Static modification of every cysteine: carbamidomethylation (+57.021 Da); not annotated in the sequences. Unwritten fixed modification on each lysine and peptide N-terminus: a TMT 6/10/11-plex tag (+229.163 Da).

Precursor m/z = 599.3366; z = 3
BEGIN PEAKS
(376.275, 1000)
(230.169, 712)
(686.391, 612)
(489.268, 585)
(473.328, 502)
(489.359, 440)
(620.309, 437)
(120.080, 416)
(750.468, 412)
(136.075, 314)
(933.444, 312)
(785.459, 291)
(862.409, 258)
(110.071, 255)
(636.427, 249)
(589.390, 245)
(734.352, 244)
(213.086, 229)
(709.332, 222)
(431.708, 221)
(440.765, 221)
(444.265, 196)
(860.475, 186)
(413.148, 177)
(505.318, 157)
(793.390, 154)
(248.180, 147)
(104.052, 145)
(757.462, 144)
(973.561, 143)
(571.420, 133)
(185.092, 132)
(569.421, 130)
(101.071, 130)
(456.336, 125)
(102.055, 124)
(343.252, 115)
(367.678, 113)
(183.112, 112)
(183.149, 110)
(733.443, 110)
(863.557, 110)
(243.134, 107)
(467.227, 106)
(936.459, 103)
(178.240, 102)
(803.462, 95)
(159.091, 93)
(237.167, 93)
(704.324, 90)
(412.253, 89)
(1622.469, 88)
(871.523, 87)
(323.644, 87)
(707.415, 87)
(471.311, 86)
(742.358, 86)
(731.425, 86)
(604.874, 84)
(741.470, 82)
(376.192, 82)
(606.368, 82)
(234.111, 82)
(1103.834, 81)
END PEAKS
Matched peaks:
101.07	imm Q
104.05	imm M
120.08	imm F
230.17	tag ion
376.28	y1
489.27	b3
489.36	y2
620.31	b4
636.43	y3
733.44	y4-NH3
734.35	b5
750.47	y4
862.41	b6
863.56	y5
933.44	b7
What it could be:
  MGAMNQALNFIK (99%)
Chemical formula: C74[13C]8H136N18[15N]2O20S2 | Monoisotopic mass: 1794.9890 Da | Mass error: -0.6 ppm | Cleavages seen: 9 of 11 | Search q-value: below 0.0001 | Protein: Villin-1 (VIL1, A0ABI7YPH3) | Residues: 309-320 | Species: Felis catus | Order taken from the database: M1-A3
Looks chimeric with: M[Oxidation]QLLEIITTEK [z=3] - y2 505.32, y3 606.37, y4 707.42, b5 860.48, b6 973.56

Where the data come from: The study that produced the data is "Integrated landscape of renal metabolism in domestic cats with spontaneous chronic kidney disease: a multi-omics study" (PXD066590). The specimen is from Felis catus. The sample: material: kidney cortex. Proteins were cut into peptides with trypsin. Spectra from Orbitrap Fusion Lumos.